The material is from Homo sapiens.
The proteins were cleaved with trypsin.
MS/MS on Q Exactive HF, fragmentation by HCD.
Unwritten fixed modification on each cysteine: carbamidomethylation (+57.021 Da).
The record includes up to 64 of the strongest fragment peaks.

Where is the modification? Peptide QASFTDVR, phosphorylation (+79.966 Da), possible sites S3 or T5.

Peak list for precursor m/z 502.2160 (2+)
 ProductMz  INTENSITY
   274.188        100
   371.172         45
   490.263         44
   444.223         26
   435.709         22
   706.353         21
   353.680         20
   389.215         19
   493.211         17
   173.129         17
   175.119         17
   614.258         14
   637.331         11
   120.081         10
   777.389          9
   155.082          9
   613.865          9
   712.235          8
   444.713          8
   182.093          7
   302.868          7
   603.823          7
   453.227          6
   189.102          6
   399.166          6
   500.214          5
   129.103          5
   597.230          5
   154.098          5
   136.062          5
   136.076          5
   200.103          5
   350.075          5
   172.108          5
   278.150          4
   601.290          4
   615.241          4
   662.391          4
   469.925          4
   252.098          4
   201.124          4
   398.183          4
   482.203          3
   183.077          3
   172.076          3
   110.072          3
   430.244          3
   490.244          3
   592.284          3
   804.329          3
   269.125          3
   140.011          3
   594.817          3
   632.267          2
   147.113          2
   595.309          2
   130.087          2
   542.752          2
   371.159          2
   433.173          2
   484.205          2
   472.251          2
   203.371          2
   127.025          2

The modification lies on S3, hence QAS[Phospho]FTDVR. The assignment to S3 agrees with y4 at 490.263 and y5 at 637.331, while the assignment to T5 does not.

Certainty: near certain
Fragment ions: imm F at 120.081 | a2 at 172.108 | y1 at 175.119 | b2-18 at 182.093 | b2-17 at 183.077 | b2 at 200.103 | b3-98 at 269.125 | y2 at 274.188 | b3-17 at 350.075 | y6-98^2 at 353.680 | y3 at 389.215 | precursor-98^2 at 453.227 | y4-18 at 472.251 | y4 at 490.263 | precursor-18^2 at 493.211 | b6-98 at 632.267 | y5 at 637.331 | y6-98 at 706.353 | b6-18 at 712.235 | y7-98 at 777.389 | y6 at 804.329